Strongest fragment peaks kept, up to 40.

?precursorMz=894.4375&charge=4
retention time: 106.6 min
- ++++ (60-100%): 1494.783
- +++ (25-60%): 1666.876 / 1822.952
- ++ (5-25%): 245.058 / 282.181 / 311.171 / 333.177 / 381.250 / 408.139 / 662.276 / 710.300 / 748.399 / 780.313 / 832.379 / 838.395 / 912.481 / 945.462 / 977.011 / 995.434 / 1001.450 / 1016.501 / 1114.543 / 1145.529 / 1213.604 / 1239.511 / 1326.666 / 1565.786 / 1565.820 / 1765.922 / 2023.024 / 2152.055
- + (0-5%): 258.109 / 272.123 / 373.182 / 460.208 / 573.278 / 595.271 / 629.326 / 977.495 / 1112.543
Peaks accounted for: 333.177 [y3]; 595.271 [y5]; 710.300 [y6]; 838.395 [y7]; 1001.450 [y8]; 1114.543 [y9]; 1213.604 [y10]; 1494.783 [y13]; 1565.820 [y14]; 1666.876 [y15]; 1765.922 [y16]; 1822.952 [y17]; 2023.024 [y19]; 2152.055 [y20]; 408.139 [b3]; 780.313 [b7]; 1239.511 [b12]; 258.109 [int AEG]; 272.123 [int AEA]; 282.181 [int PAI]; 381.250 [int PAIV]
Proposed peptide: DEYPFGASSDVALAEAEGVTAPAIVLYKDFDEGK
Certainty: 99%
Formula: C161H240N36O56 | Monoisotopic mass: 3573.7039 Da | Mass error: +4.8 ppm | Share of listed intensity explained: 70% | Backbone bonds with an ion: 17 of 33 | Protein match: Protein disulfide-isomerase (SMACR_00384, A0A8S8ZR77) | Position in protein: 173-206 | Taxon: Sordaria macrospora | Precursor neutral mass: 3573.721 Da | Residues whose order the peaks leave open: D1-Y3, P4-A7, S8-A12, L13-A14, A16-E17, P22-I24, F30-D31, E32-K34

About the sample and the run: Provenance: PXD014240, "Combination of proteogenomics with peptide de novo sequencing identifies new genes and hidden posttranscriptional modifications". The biological source of the sample is Sordaria macrospora. Experimental condition: strain: R19027 (wild type); genotype: wild type; genome: PRJNA391581; material: mycelium; time: 7 days; medium: BMM liquid medium; method: trypsin digestion, pH 8. The peptides come from proteins digested with trypsin.